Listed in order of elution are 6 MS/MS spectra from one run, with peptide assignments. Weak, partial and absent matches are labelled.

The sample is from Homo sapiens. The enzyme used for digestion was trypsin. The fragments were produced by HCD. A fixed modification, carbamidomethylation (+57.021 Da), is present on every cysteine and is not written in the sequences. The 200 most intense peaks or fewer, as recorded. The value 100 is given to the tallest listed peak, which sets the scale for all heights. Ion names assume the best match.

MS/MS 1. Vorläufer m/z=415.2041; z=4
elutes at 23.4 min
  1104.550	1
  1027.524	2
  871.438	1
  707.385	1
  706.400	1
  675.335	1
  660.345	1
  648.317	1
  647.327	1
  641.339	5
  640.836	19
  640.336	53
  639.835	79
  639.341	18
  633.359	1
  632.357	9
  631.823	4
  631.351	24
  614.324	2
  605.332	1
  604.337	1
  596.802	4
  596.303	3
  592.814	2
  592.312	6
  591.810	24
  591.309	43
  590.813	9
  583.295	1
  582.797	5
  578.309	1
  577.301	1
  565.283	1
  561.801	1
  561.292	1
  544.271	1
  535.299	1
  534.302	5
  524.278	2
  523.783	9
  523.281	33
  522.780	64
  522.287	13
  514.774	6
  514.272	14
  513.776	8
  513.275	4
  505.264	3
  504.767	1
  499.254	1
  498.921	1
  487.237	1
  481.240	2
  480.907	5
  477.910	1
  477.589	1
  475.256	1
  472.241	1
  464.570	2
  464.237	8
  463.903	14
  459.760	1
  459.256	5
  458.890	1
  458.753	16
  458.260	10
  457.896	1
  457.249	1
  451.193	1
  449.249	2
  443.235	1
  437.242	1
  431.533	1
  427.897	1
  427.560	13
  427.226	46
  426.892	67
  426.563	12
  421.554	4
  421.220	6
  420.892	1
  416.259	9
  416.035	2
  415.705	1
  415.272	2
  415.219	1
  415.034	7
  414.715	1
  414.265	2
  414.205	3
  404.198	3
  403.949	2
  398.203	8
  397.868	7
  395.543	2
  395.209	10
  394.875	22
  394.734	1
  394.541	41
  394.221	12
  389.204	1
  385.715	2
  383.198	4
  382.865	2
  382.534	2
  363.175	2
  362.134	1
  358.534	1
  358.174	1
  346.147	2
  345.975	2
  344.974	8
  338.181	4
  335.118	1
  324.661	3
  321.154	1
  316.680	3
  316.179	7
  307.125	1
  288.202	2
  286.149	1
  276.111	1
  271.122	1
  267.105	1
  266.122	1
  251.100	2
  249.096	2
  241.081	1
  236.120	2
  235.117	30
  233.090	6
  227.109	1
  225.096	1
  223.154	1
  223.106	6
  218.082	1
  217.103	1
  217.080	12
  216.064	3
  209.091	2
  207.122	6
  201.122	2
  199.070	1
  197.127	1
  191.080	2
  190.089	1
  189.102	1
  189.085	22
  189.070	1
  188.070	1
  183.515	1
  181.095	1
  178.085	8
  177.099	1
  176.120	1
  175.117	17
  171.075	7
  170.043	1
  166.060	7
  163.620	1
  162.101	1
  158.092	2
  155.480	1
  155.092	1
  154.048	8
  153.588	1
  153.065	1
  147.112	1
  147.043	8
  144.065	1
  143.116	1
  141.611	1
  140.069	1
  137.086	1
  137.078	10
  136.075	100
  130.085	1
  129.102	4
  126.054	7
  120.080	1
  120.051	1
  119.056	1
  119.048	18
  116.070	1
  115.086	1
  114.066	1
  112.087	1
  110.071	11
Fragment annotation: 110.071 is immonium H | 112.087 is immonium R-NH3 | 136.075 is immonium Y | 137.078 is immonium Y iso1 | 158.092 is y1-NH3 | 175.117 is y1 | 176.120 is y1 iso1 | 189.085 is int(SE-CO) | 190.089 is int(SE-CO) iso1 | 197.127 is int(PV) | 199.070 is int(SE-H2O) | 207.122 is int(PH-CO) | 217.080 is int(SE) | 218.082 is int(SE) iso1 | 223.106 is a2 | 233.090 is b2-H2O | 235.117 is int(PH) | 236.120 is int(PH) iso1 | 251.100 is b2 | 267.105 is int(HQ(+0.98)) | 316.179 is y5^2 | 316.680 is y5^2 iso1 | 321.154 is y2-NH3 | 338.181 is y2 | 362.134 is b3-H2O | 385.715 is y6-NH3^2 | 394.541 is y9^3 | 394.875 is y9^3 iso1 | 395.209 is y9^3 iso2 | 395.543 is y9^3 iso3 | 414.205 is int(Q(+0.98)QR) | 426.892 is y10^3 | 427.226 is y10^3 iso1 | 427.560 is y10^3 iso2 | 427.897 is y10^3 iso3 | 437.242 is y3 | 451.193 is int(SEPH) | 458.260 is y7^2 | 498.921 is y12^3 | 499.254 is y12^3 iso1 | 514.272 is y8-NH3^2 | 514.774 is y8-NH3^2 iso1 | 522.780 is y8^2 | 523.281 is y8^2 iso1 | 523.783 is y8^2 iso2 | 534.302 is y4 | 582.797 is y9-NH3^2 | 583.295 is y9-NH3^2 iso1 | 591.309 is y9^2 | 591.810 is y9^2 iso1 | 592.312 is y9^2 iso2 | 592.814 is y9^2 iso3 | 614.324 is y5-NH3 | 631.351 is y5 | 632.357 is y5 iso1 | 633.359 is y5 iso2 | 639.835 is y10^2 | 640.336 is y10^2 iso1 | 640.836 is y10^2 iso2 | 641.339 is y10^2 iso3 | 648.317 is int(PHQ(+0.98)QR) | 1027.524 is y8-NH3
Match: YSEPHQ(+0.98)QRPPVYR [55%]; alternatively YSEPHQQ(+0.98)RPPVYR [45%]

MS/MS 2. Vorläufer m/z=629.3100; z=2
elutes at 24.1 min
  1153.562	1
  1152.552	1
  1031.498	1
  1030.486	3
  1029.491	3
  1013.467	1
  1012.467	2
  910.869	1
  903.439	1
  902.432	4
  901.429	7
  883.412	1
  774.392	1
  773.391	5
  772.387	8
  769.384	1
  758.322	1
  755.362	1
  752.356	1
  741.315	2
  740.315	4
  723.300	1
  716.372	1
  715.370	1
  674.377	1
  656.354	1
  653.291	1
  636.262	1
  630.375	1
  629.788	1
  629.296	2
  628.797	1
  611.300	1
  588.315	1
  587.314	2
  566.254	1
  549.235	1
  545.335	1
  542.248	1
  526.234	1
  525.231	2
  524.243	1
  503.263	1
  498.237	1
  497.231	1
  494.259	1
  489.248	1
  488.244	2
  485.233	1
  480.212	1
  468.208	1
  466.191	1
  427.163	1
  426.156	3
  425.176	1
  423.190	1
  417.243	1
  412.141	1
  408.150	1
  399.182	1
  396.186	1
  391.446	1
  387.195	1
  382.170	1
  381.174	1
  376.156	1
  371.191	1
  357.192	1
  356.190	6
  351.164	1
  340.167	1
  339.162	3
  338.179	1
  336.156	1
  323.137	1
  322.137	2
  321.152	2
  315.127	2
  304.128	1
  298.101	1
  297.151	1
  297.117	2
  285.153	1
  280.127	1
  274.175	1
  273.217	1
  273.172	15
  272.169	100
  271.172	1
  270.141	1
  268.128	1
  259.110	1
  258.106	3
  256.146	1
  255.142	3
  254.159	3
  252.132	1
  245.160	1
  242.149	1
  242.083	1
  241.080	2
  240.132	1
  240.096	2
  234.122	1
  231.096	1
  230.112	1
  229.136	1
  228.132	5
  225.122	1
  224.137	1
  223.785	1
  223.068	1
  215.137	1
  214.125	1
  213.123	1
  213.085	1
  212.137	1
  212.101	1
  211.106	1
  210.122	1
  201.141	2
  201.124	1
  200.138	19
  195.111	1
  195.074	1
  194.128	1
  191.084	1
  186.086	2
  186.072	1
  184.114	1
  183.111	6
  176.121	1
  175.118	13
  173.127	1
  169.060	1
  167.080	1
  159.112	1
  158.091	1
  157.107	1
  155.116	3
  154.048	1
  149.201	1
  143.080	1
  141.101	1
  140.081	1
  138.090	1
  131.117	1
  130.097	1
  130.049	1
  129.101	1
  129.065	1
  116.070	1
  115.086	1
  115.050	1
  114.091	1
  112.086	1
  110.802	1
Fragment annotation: 112.086 is immonium R-NH3 | 157.107 is y1-H2O | 158.091 is y1-NH3 | 173.127 is int(VT-CO) | 175.118 is y1 | 176.121 is y1 iso1 | 183.111 is int(VT-H2O) | 184.114 is int(VT-H2O) iso1 | 186.086 is int(GQ) | 200.138 is a2 | 201.124 is int(VT) | 201.141 is a2 iso1 | 210.122 is b2-H2O | 211.106 is b2-NH3 | 213.085 is int(DP) | 228.132 is b2 | 229.136 is b2 iso1 | 230.112 is int(QE-CO) | 240.096 is int(QE-H2O) | 242.149 is int(LQ) | 254.159 is y2-H2O | 255.142 is y2-NH3 | 256.146 is y2-NH3 iso1 | 258.106 is int(QE) | 259.110 is int(QE) iso1 | 272.169 is y2 | 273.172 is y2 iso1 | 274.175 is y2 iso2 | 285.153 is y5-H2O^2 | 297.117 is int(QEG-H2O) | 315.127 is int(QEG) | 338.179 is b3-H2O | 339.162 is b3-NH3 | 340.167 is b3-NH3 iso1 | 356.190 is b3 | 357.192 is b3 iso1 | 371.191 is int(LQE) | 387.195 is y3 | 468.208 is b4-NH3 | 485.233 is b4 | 488.244 is y4 | 489.248 is y4 iso1 | 524.243 is b5-H2O | 525.231 is b5-NH3 | 526.234 is b5-NH3 iso1 | 542.248 is b5 | 587.314 is y5 | 588.315 is y5 iso1 | 715.370 is y6 | 716.372 is y6 iso1 | 752.356 is b7-NH3 | 755.362 is y7-NH3 | 769.384 is b7 | 772.387 is y7 | 773.391 is y7 iso1 | 774.392 is y7 iso2 | 883.412 is y8-H2O | 901.429 is y8 | 902.432 is y8 iso1 | 903.439 is y8 iso2 | 1012.467 is y9-NH3 | 1013.467 is y9-NH3 iso1 | 1029.491 is y9 | 1030.486 is y9 iso1 | 1031.498 is y9 iso2
Match: NLQEGQVTDPR via the M+1 peak [90%]
Cleavages seen: 9 of 10

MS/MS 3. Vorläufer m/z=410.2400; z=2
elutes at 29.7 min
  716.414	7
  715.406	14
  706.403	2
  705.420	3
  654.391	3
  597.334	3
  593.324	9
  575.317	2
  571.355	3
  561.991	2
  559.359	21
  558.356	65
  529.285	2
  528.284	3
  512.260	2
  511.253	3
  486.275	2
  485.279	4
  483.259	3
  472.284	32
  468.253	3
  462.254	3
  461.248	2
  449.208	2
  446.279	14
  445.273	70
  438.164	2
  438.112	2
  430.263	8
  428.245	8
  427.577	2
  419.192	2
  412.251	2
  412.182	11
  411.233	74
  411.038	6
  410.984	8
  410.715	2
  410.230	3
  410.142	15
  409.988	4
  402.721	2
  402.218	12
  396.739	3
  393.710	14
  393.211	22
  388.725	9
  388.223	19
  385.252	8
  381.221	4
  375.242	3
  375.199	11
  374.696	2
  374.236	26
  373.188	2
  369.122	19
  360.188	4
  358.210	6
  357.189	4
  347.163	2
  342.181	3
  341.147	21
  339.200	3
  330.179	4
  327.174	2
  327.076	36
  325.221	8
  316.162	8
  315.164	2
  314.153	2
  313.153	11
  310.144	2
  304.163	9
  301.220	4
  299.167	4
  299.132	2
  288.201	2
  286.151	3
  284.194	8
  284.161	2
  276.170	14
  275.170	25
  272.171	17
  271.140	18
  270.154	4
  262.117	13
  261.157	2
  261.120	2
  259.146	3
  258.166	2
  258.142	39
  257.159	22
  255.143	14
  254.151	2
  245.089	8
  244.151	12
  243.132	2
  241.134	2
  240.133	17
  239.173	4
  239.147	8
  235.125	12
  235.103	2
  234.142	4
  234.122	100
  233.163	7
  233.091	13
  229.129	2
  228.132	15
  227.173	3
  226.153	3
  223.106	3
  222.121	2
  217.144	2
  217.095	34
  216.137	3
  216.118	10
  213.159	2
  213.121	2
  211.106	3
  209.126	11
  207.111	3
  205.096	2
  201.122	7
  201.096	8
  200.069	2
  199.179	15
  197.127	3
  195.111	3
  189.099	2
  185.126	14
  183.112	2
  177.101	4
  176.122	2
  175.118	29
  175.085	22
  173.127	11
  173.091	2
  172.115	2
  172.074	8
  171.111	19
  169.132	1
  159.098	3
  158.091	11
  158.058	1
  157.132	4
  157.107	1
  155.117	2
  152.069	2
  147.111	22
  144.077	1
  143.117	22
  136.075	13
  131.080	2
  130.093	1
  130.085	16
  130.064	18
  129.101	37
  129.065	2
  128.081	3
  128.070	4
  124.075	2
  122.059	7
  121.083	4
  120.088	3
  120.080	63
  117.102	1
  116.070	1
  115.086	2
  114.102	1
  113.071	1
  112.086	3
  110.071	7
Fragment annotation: 120.080 is immonium F | 121.083 is immonium F iso1 | 129.101 is y1-H2O | 130.085 is y1-NH3 | 147.111 is y1 | 234.122 is a2 | 235.125 is a2 iso1 | 245.089 is b2-NH3 | 257.159 is y2-H2O | 258.142 is y2-NH3 | 259.146 is y2-NH3 iso1 | 262.117 is b2 | 275.170 is y2 | 284.194 is int(LAV) | 299.167 is int(AVQ) | 357.189 is b3-H2O | 374.236 is y3 | 375.199 is b3 | 375.242 is y3 iso1 | 412.251 is int(LAVQ) | 428.245 is y4-NH3 | 445.273 is y4 | 446.279 is y4 iso1 | 558.356 is y5 | 559.359 is y5 iso1 | 705.420 is y6
Match: NFLAVQK [90%]
Cleavages seen: 6 of 6

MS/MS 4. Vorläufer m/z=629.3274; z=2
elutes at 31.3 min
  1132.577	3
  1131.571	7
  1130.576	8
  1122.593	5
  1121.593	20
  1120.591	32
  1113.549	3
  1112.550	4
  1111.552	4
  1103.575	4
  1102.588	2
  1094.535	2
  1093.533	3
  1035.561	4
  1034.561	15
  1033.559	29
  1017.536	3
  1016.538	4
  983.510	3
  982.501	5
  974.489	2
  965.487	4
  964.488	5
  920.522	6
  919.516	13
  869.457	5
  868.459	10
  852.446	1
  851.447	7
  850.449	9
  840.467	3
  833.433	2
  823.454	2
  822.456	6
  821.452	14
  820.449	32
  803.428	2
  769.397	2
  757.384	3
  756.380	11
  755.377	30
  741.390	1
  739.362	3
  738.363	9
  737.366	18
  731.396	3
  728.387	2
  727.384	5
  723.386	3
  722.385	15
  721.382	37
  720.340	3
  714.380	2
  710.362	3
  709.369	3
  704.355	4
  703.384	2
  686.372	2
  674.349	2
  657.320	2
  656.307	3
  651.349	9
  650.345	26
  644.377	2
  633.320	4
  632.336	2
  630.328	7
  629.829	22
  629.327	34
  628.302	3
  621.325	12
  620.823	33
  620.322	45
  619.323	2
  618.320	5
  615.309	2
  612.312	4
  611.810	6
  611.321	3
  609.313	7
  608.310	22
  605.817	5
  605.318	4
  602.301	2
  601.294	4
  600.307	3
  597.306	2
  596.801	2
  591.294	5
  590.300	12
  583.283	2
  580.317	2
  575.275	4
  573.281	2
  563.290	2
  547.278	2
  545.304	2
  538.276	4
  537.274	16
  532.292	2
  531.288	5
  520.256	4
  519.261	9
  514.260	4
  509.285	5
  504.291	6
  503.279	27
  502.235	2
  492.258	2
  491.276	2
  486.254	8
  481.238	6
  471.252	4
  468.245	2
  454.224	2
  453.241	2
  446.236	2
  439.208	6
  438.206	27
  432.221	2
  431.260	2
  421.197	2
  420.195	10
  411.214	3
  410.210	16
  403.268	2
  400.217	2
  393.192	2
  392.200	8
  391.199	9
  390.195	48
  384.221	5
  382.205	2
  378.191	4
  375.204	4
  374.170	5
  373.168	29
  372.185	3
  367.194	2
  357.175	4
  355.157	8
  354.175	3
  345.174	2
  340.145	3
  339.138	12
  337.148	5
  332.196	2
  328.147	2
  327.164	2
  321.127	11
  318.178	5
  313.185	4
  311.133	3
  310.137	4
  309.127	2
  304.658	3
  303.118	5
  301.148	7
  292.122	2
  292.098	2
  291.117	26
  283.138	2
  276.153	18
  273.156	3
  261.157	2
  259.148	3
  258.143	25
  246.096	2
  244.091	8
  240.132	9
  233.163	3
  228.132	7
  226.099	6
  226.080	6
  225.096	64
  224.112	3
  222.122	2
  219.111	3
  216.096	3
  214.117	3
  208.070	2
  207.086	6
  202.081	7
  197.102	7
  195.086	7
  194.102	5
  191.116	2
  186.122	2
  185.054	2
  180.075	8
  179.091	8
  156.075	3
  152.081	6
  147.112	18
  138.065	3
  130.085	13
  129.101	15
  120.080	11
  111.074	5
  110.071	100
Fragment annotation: 110.071 is immonium H | 111.074 is immonium H iso1 | 120.080 is immonium F | 129.101 is y1-H2O | 130.085 is y1-NH3 | 147.112 is y1 | 186.122 is int(NV-CO) | 191.116 is int(AF-CO) | 197.102 is a2 | 202.081 is int(SN) | 207.086 is b2-H2O | 214.117 is int(NV) | 216.096 is int(NE-CO) | 219.111 is int(AF) | 225.096 is b2 | 226.080 is int(NE-H2O) | 226.099 is b2 iso1 | 228.132 is int(IN) | 233.163 is int(FI-CO) | 244.091 is int(NE) | 258.143 is y2-H2O | 259.148 is y2-H2O iso1 | 261.157 is int(FI) | 276.153 is y2 | 283.138 is int(SNV-H2O) | 301.148 is int(SNV) | 304.658 is b6^2 | 313.185 is int(NVV) | 318.178 is int(VAF) | 321.127 is b3-H2O | 332.196 is int(AFI) | 339.138 is b3 | 340.145 is b3 iso1 | 357.175 is int(INE) | 372.185 is y3-H2O | 373.168 is y3-NH3 | 374.170 is y3-NH3 iso1 | 378.191 is b7^2 | 384.221 is int(NVVA) | 390.195 is y3 | 391.199 is y3 iso1 | 400.217 is int(SNVV) | 410.210 is a4 | 411.214 is a4 iso1 | 420.195 is b4-H2O | 421.197 is b4-H2O iso1 | 431.260 is int(VAFI) | 438.206 is b4 | 439.208 is b4 iso1 | 446.236 is int(AFIN) | 486.254 is y4-NH3 | 503.279 is y4 | 519.261 is b5-H2O | 537.274 is b5 | 538.276 is b5 iso1 | 580.317 is a6 | 590.300 is b6-H2O | 608.310 is b6 | 609.313 is b6 iso1 | 620.322 is prec-H2O^2 | 620.823 is prec-H2O^2 iso1 | 621.325 is prec-H2O^2 iso2 | 629.327 is prec^2 | 629.829 is prec^2 iso1 | 630.328 is prec^2 iso2 | 632.336 is y5-H2O | 633.320 is y5-NH3 | 650.345 is y5 | 651.349 is y5 iso1 | 704.355 is y6-NH3 | 721.382 is y6 | 722.385 is y6 iso1 | 723.386 is y6 iso2 | 727.384 is a7 | 728.387 is a7 iso1 | 737.366 is b7-H2O | 738.363 is b7-H2O iso1 | 739.362 is b7-H2O iso2 | 755.377 is b7 | 756.380 is b7 iso1 | 757.384 is b7 iso2 | 803.428 is y7-NH3 | 820.449 is y7 | 821.452 is y7 iso1 | 822.456 is y7 iso2 | 823.454 is y7 iso3 | 840.467 is a8 | 850.449 is b8-H2O | 851.447 is b8-H2O iso1 | 852.446 is b8-H2O iso2 | 868.459 is b8 | 869.457 is b8 iso1 | 919.516 is y8 | 920.522 is y8 iso1 | 964.488 is b9-H2O | 965.487 is b9-H2O iso1 | 982.501 is b9 | 983.510 is b9 iso1 | 1016.538 is y9-NH3 | 1017.536 is y9-NH3 iso1 | 1033.559 is y9 | 1034.561 is y9 iso1 | 1035.561 is y9 iso2 | 1093.533 is b10-H2O | 1094.535 is b10-H2O iso1 | 1102.588 is y10-H2O | 1111.552 is b10 | 1112.550 is b10 iso1 | 1113.549 is b10 iso2 | 1120.591 is y10 | 1121.593 is y10 iso1 | 1122.593 is y10 iso2
Match: HSNVVAFINEK [99%]
Cleavages seen: 10 of 10

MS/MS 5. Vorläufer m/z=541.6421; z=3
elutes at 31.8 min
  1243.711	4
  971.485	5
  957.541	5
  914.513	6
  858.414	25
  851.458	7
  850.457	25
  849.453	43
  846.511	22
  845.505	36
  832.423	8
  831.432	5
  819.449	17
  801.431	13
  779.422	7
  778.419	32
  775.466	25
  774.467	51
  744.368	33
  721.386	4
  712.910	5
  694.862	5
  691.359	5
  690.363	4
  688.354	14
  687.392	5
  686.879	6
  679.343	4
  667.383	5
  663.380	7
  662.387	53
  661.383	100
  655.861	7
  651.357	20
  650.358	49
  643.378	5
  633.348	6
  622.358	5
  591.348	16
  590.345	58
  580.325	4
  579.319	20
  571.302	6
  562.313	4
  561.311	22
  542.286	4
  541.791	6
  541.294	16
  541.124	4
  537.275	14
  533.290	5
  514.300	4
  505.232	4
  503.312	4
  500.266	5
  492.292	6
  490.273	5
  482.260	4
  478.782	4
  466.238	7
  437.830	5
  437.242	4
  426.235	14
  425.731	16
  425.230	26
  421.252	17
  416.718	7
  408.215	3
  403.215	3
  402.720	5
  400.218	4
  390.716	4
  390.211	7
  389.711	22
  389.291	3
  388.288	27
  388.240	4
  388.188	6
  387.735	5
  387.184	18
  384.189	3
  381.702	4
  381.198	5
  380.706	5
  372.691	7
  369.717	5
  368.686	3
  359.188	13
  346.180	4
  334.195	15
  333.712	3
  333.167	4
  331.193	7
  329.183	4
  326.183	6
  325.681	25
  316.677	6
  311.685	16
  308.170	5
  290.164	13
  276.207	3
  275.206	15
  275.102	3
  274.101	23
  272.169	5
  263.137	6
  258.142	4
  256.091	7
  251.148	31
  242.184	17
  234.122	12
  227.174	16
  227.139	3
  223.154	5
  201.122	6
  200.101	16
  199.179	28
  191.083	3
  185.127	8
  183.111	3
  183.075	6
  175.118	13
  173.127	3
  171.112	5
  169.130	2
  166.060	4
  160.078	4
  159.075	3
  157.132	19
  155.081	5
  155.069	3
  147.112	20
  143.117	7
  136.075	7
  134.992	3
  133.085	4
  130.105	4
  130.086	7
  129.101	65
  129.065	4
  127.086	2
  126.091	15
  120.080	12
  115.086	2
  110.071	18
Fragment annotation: 110.071 is immonium H | 129.101 is y1-H2O | 130.086 is y1-NH3 | 130.105 is y1-H2O iso1 | 147.112 is y1 | 157.132 is int(AL-CO) | 159.075 is int(SA) | 185.127 is int(AL) | 200.101 is int(AQ) | 242.184 is int(LK) | 256.091 is int(ASD-H2O) | 274.101 is int(ASD) | 275.102 is int(ASD) iso1 | 275.206 is y2 | 276.207 is y2 iso1 | 290.164 is b5^2 | 316.677 is b6-H2O^2 | 325.681 is b6^2 | 326.183 is b6^2 iso1 | 331.193 is y6^2 | 380.706 is b7-H2O^2 | 381.198 is b7-NH3^2 | 381.702 is b7-NH3^2 iso1 | 387.184 is int(LASD) | 387.735 is y7^2 | 388.188 is int(LASD) iso1 | 388.240 is y7^2 iso1 | 388.288 is y3 | 389.291 is y3 iso1 | 389.711 is b7^2 | 390.211 is b7^2 iso1 | 390.716 is b7^2 iso2 | 416.718 is b8-NH3^2 | 421.252 is b3 | 425.230 is b8^2 | 425.731 is b8^2 iso1 | 426.235 is b8^2 iso2 | 490.273 is b4-H2O | 503.312 is y4 | 561.311 is b5-H2O | 562.313 is b5-H2O iso1 | 579.319 is b5 | 580.325 is b5 iso1 | 590.345 is y5 | 591.348 is y5 iso1 | 622.358 is a6 | 643.378 is y6-H2O | 650.358 is b6 | 651.357 is b6 iso1 | 661.383 is y6 | 662.387 is y6 iso1 | 774.467 is y7 | 775.466 is y7 iso1 | 778.419 is b7 | 779.422 is b7 iso1 | 831.432 is b8-H2O | 832.423 is b8-NH3 | 845.505 is y8 | 846.511 is y8 iso1 | 849.453 is b8 | 850.457 is b8 iso1 | 851.458 is b8 iso2
Match: (+42.01)-LHKSAAQALASDLKK [80%]; alternatively LHK(+42.01)SAAQALASDLKK [20%]

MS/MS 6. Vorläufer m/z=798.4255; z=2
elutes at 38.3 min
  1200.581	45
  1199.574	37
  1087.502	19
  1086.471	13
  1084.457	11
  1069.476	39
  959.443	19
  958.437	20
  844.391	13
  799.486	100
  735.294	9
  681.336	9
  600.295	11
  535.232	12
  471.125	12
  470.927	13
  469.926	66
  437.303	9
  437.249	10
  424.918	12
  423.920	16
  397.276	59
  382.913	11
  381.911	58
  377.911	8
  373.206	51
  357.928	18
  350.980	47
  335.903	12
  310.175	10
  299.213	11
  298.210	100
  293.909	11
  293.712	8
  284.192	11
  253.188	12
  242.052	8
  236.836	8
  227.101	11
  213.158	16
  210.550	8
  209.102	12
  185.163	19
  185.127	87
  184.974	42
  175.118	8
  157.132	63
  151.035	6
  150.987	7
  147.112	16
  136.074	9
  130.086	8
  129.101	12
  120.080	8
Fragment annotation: 129.101 is y1-H2O | 130.086 is y1-NH3 | 136.074 is immonium Y | 147.112 is y1 | 157.132 is a2 | 185.127 is b2 | 185.163 is int(IV-CO) | 209.102 is int(HA) | 213.158 is int(IV) | 298.210 is b3 | 299.213 is b3 iso1 | 310.175 is y2 | 397.276 is b4 | 535.232 is y8-NH3^2 | 600.295 is y9^2 | 681.336 is y5 | 844.391 is y6 | 958.437 is y7 | 959.443 is y7 iso1 | 1069.476 is y8-NH3 | 1199.574 is y9 | 1200.581 is y9 iso1
Match: AIIVIQNYYHAYK [99%]
Cleavages seen: 8 of 12